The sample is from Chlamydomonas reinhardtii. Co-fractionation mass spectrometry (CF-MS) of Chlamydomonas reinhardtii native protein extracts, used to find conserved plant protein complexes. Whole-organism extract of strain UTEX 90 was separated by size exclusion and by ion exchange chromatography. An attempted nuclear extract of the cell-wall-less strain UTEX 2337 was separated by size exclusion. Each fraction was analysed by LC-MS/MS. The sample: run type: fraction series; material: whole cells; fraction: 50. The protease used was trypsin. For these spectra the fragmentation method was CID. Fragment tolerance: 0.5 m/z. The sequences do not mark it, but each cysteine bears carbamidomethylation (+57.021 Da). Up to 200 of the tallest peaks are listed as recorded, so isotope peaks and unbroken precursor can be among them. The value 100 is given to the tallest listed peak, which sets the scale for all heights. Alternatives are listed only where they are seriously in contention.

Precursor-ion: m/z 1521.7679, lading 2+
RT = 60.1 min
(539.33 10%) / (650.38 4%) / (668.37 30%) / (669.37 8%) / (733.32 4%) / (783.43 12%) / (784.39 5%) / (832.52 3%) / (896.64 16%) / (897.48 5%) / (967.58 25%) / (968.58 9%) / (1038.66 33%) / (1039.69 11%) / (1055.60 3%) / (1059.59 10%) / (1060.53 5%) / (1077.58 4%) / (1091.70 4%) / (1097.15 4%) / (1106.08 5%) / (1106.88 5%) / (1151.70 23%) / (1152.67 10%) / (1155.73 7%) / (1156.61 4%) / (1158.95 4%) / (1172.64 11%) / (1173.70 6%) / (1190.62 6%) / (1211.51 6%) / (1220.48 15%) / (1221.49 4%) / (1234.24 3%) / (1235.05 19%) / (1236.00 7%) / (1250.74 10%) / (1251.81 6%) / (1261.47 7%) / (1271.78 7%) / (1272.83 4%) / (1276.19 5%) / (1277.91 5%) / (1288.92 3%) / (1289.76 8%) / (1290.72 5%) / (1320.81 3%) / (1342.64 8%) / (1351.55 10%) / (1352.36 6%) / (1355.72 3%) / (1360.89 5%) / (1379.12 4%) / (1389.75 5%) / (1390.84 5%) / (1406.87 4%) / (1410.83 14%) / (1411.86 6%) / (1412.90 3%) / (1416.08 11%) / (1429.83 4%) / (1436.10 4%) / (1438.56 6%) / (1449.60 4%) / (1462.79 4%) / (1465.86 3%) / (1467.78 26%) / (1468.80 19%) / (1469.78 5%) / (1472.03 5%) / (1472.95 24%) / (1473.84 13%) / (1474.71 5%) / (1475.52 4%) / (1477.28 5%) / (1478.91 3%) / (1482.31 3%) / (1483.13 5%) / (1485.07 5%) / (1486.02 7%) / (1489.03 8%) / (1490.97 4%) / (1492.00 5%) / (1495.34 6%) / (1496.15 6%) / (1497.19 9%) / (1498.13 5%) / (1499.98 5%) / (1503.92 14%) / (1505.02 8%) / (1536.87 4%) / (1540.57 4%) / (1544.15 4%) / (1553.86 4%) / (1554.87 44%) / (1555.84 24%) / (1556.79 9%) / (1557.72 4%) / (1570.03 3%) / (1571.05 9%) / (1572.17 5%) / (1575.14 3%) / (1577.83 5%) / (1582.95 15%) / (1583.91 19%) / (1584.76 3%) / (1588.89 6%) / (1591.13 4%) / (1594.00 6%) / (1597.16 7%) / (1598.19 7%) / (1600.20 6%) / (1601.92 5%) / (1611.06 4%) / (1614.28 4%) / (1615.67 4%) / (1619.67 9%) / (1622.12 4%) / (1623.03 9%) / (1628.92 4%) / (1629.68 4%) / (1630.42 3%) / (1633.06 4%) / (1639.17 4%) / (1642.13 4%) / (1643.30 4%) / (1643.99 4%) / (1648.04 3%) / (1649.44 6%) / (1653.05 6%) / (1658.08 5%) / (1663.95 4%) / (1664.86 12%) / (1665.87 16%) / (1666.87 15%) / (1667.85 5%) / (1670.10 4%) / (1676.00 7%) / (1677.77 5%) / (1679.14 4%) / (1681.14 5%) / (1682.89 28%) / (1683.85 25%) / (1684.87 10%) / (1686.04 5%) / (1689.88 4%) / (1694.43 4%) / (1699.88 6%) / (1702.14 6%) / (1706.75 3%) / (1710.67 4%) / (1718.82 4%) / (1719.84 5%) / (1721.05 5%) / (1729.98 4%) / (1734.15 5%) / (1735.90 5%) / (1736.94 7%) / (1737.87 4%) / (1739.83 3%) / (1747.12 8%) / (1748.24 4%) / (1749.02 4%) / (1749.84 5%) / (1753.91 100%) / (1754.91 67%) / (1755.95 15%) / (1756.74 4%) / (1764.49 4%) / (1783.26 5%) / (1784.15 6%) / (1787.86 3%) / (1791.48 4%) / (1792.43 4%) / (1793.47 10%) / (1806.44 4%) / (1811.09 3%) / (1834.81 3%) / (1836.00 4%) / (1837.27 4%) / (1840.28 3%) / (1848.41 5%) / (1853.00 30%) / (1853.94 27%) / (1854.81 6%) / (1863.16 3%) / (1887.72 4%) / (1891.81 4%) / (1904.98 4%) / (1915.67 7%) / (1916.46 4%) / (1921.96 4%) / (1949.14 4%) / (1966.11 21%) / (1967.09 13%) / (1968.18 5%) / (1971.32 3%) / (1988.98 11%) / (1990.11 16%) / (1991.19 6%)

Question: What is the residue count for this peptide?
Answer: 29 residues long.

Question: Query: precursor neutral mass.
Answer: Mass (neutral) 3041.521 Da, computed as (m/z − 1.00728) × 2.

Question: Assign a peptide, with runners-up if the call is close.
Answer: VLEFDEVSGTLVAQSGCVLAALDEHVGAR
Confidence: 0.99
Alternative assignments: none found

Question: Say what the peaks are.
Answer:
539.33 y5
650.38 y6-H2O
668.37 y6
669.37 y6 iso1
733.32 b6
783.43 y7
784.39 y7 iso1
832.52 b7
896.64 y8
897.48 y8 iso1
967.58 y9
968.58 y9 iso1
1038.66 y10
1039.69 y10 iso1
1059.59 b10-H2O
1060.53 b10-H2O iso1
1077.58 b10
1151.70 y11
1152.67 y11 iso1
1172.64 b11-H2O
1173.70 b11-H2O iso1
1190.62 b11
1220.48 y24²⁺
1250.74 y12
1251.81 y12 iso1
1271.78 b12-H2O
1272.83 b12-H2O iso1
1289.76 b12
1290.72 b12 iso1
1410.83 y13
1411.86 y13 iso1
1467.78 y14
1468.80 y14 iso1
1536.87 y15-H2O
1554.87 y15
1555.84 y15 iso1
1664.86 y16-H2O
1665.87 y16-NH3
1666.87 y16-NH3 iso1
1682.89 y16
1683.85 y16 iso1
1735.90 y17-H2O
1736.94 y17-NH3
1737.87 y17-NH3 iso1
1753.91 y17
1754.91 y17 iso1
1853.00 y18
1853.94 y18 iso1
1966.11 y19
1967.09 y19 iso1

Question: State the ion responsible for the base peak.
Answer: m/z 1753.91 is assigned as y17, that is, the last 17 residues (AQSGCVLAALDEHVGAR), charge 1+.

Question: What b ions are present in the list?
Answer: b6, b7, b10, b11 and b12.